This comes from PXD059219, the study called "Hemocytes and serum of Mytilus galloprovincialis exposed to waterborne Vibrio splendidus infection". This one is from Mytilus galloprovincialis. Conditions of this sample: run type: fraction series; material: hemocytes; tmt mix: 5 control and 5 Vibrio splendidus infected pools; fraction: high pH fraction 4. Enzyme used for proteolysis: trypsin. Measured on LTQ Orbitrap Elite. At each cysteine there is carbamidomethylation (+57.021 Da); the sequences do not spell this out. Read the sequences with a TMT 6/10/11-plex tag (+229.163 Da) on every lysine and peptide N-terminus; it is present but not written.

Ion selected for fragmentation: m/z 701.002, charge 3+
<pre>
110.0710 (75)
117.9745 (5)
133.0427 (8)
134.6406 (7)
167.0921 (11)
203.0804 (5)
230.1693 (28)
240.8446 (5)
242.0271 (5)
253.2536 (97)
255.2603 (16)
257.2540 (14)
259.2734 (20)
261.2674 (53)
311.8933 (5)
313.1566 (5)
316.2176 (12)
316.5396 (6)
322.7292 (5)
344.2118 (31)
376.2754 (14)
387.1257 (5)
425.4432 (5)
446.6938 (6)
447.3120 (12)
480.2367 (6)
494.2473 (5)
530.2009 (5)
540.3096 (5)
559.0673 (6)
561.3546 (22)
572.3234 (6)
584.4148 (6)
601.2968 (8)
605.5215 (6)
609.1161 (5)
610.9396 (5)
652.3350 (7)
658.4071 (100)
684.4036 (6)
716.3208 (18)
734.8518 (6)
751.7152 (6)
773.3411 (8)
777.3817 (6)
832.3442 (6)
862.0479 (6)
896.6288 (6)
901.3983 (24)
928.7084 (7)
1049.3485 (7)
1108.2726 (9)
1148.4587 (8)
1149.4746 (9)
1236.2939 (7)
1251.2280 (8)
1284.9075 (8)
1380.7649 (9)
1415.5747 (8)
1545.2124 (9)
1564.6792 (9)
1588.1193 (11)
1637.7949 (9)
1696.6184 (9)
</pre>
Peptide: NPCDGQSCTGHPNAK
Match probability: 99%
Formula: C79[13C]8H139N25[15N]2O29S2
Calculated mass: 2099.9883 Da
Bonds covered: 10 of 14
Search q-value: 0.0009
Precursor neutral mass: 2099.984 Da
Residues whose order the peaks leave open: P2-C3, S7-C8, T9-H11
Interpreted peaks: 658.4071 -> y4; 110.0710 -> H immonium; 344.2118 -> b1; 230.1693 -> intact tag; 901.3983 -> b6; 561.3546 -> y3; 716.3208 -> b4; 376.2754 -> y1; 316.2176 -> a1; 447.3120 -> y2; 773.3411 -> b5; 601.2968 -> b3; 133.0427 -> C(cam) immonium; 1148.4587 -> b8